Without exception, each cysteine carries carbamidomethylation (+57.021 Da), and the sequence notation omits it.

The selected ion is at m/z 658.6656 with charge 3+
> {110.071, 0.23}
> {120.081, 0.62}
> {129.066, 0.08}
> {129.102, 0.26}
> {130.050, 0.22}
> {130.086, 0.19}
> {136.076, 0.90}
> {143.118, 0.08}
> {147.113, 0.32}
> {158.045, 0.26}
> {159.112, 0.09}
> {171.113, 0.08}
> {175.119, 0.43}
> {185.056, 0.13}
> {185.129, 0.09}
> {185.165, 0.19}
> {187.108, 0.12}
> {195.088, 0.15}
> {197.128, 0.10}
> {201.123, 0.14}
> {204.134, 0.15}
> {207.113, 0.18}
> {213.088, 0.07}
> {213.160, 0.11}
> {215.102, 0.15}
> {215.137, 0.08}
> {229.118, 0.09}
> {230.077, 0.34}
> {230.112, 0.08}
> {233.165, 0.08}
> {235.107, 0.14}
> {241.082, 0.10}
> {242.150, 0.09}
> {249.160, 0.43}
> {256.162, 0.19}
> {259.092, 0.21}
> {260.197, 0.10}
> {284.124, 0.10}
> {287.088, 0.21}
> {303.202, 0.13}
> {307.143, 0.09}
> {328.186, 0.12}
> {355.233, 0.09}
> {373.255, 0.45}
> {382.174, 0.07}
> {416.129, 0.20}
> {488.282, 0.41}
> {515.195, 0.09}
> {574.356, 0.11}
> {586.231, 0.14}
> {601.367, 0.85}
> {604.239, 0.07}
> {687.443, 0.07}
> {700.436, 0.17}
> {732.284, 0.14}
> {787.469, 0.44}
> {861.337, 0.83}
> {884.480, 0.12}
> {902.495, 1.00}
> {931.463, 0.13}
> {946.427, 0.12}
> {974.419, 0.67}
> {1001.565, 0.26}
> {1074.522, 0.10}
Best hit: YLSFFLEDDDRLAEIK
How sure: low
Measured neutral mass: 1972.975 Da
Fragment ions: 147.113 is y1+ | 260.197 is y2+ | 1074.522 is y9+ | 129.102 is y1-H2O+ | 130.086 is y1-NH3+ | 249.160 is a2+ | 120.081 is imm(F) | 136.076 is imm(Y)

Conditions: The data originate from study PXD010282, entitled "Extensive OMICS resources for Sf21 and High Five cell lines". Organisms in this study: Spodoptera frugiperda and Trichoplusia ni. Sample conditions: strain: Sf21; material: cells; extract: tryptic peptides, high pH reversed-phase prefractionated; method: MaxQuant Andromeda peak list, HCD FTMS. Proteolysis: trypsin. The peak lists were processed by MaxQuant, which moves fragments of known charge to their 1+ m/z.